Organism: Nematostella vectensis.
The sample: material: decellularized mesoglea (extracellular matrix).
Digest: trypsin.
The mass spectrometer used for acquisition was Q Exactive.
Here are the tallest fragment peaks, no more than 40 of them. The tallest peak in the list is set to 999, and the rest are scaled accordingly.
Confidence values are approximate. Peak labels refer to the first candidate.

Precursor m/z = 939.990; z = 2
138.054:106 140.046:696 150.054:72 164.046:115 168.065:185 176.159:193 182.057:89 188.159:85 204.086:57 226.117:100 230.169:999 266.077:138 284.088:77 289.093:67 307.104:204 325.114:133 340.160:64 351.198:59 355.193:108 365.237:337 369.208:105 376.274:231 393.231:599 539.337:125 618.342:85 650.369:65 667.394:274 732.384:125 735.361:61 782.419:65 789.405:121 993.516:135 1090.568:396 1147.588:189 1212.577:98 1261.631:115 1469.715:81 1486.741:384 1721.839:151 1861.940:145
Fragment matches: y1 +K[TMT6plex] = 376.27, y2 +Y = 539.34, y3 +Q = 667.39, y4 +D = 782.42, y6 +PN = 993.52, y7 +P = 1090.57, y8 +G = 1147.59, y9 +N = 1261.63, y11 +PQ = 1486.74, b1 +[TMT6plex]-Y = 393.23, b3 +PQ = 618.34, b4 +N = 732.38, b5 +G = 789.41, b9 = 1212.58, y3-NH3 = 650.37, y11-NH3 = 1469.72, y11-NH3(2+) = 735.36, a1 = 365.24, int PQ = 226.12, int PQN = 340.16, intact tag = 230.17
Matches:
1. [TMT6plex]-YPQNGPPNDQYK[TMT6plex] (secure)
Modified residues: a TMT 6/10/11-plex tag on the N-terminus and a TMT 6/10/11-plex tag on K12
Elemental formula: C79[13C]8H129N19[15N]2O25
Theoretical neutral mass: 1877.9678 Da
Explained intensity: 63%
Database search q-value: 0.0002
From protein: G-protein coupled receptors family 1 profile domain-containing protein (NEMVEDRAFT_v1g205757, A7S2G0)
Position in protein: 91-102
Organism: Nematostella vectensis
Order not fixed by the main ion series: P2-Q3, P7-N8